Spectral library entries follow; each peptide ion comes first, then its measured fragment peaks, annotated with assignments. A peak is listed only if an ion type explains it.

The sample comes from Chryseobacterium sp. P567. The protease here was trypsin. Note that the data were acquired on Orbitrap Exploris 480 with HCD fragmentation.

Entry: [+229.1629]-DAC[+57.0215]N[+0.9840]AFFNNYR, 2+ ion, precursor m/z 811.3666
112.087 3 imm R-NH3
120.081 25 imm F
136.076 10 imm Y
158.092 7 y1-NH3
175.119 22 y1
229.093 2 int(NN)
230.170 19 tag ion
262.118 3 int(FN)
321.155 5 y2-NH3
338.182 5 y2
345.197 27 b1
388.239 8 a2
416.234 13 b2
435.199 6 y3-NH3
452.224 4 y3
548.269 7 a3
549.240 6 y4-NH3
566.268 3 y4
576.264 12 b3
691.291 67 b4
696.308 2 y5-NH3
713.336 4 y5
734.334 2 a5
762.328 23 b5
802.353 4 precursor-H2O^2
802.847 8 precursor-NH3^2
860.403 6 y6
881.401 5 a6
909.395 20 b6
914.412 6 y7-NH3
931.440 100 y7
1029.449 5 y8-NH3
1046.467 12 y8
1056.464 6 b7
1170.507 6 b8
1206.496 7 y9
1277.535 17 y10
1284.551 5 b9
Confidence: confident

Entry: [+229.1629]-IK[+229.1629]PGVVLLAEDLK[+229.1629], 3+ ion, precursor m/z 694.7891
230.170 57 tag ion
315.259 10 a1
343.254 13 b1
350.760 15 b2^2
376.275 45 y1
427.796 14 b4^2
477.330 60 b5^2
489.359 51 y2
526.865 100 b6^2
583.407 93 b7^2
604.386 26 y3
639.949 37 b8^2
640.450 38 b8^2 isotope
675.468 12 b9^2
700.510 10 b2
733.428 35 y4
739.990 6 b10^2
797.500 9 b11^2
798.002 14 b11^2 isotope
804.465 57 y5
917.549 28 y6
925.662 4 a5
953.651 10 b5
1030.632 14 y7
1052.721 9 b6
1129.698 5 y8
1165.803 8 b7
1382.834 6 y11
1383.850 8 y11 isotope
Confidence: confident

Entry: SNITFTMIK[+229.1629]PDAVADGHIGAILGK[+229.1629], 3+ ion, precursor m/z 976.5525
110.071 57 imm H
120.081 10 imm F
195.088 11 int(GH)
230.170 58 tag ion
315.166 15 b3
376.275 25 y1
398.204 20 b4-H2O
416.214 13 b4
433.297 40 y2
545.271 8 b5-H2O
546.381 60 y3
659.465 24 y4
664.332 6 b6
703.437 8 int(TMIK[+229.1629])
730.499 17 y5
787.523 100 y6
900.604 35 y7
1014.529 6 b17^2
1015.023 11 b17^2 isotope
1094.689 9 y9
1265.711 18 b9
1266.720 22 b9 isotope
1280.753 7 y11
Confidence: confident

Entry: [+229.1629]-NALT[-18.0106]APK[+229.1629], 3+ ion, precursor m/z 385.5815
155.082 3 int(T[-18.0106]A)
230.170 31 tag ion
237.168 24 y2^2
316.219 2 a1
344.213 17 b1
376.276 60 y1
387.255 13 a2
415.250 72 b2
473.328 100 y2
500.340 7 a3
528.334 44 b3
544.367 2 y3
611.369 4 b4
654.413 18 a5
682.408 6 b5
Confidence: probable

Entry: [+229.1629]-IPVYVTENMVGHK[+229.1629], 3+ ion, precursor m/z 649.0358
110.071 56 imm H
136.076 59 imm Y
230.170 80 tag ion
257.171 9 y2^2
285.682 9 y3^2
315.260 16 a1
343.255 30 b1
360.193 7 int(PVY)
376.276 100 y1
513.334 15 y2
539.383 22 b3
570.355 44 y3
669.423 22 y4
702.441 30 b4
801.509 22 b5
902.550 7 b6
914.512 7 y6
1031.595 9 b7
1145.635 9 b8
Confidence: confident